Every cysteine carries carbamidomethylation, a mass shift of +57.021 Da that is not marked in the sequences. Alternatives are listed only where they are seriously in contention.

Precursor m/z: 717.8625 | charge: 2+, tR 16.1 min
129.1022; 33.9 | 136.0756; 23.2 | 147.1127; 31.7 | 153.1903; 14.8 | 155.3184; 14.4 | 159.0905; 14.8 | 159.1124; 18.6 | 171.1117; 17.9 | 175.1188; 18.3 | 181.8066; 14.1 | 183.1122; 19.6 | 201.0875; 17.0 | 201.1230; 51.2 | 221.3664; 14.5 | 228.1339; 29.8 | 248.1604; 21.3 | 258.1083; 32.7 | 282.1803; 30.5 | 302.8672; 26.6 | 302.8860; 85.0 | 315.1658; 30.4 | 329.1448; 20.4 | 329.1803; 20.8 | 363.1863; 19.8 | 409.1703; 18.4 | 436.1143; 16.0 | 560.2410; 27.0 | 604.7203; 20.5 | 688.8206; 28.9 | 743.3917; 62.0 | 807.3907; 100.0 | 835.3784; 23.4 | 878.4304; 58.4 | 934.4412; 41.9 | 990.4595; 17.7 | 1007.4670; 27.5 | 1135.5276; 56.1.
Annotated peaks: 147.1127 -> y1 +K; 248.1604 -> y2 +T; 363.1863 -> y3 +D; 807.3907 -> y7; 878.4304 -> y8 +A; 1007.4670 -> y9 +E; 1135.5276 -> y11 +GA; 201.1230 -> b2 +IS; 129.1022 -> y1-H2O; 743.3917 -> y7-CH4SO; 183.1122 -> b2-H2O; 282.1803 -> b3-H2O; 228.1339 -> int(VGA); 258.1083 -> int(GAE); 315.1658 -> int(SVGA); 329.1448 -> int(GAEA); 560.2410 -> int(PSM(+15.99)ID)
Top hit: ISVGAEAPSM(+15.99)IDTK
Est. probability: 0.99
PTMs: oxidation on M10
Theoretical neutral mass: 1433.7072 Da
Error: +2.3 ppm
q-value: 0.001
Protein: 5-oxoprolinase (Oplah, Q8K010)
Protein positions: 719-732
Measured neutral mass: 1433.710 Da
Order taken from the database: I1-S2, G4-A5, P8-I11

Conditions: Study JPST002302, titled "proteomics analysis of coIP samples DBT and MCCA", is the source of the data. Origin (species): Mus musculus. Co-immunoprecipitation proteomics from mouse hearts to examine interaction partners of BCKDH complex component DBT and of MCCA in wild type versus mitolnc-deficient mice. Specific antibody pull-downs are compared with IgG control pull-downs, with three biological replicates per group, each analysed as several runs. Recorded for this sample: treatment: IgG control pull-down. Digestion protease: trypsin. Fragment spectra were generated by HCD and measured on Q Exactive.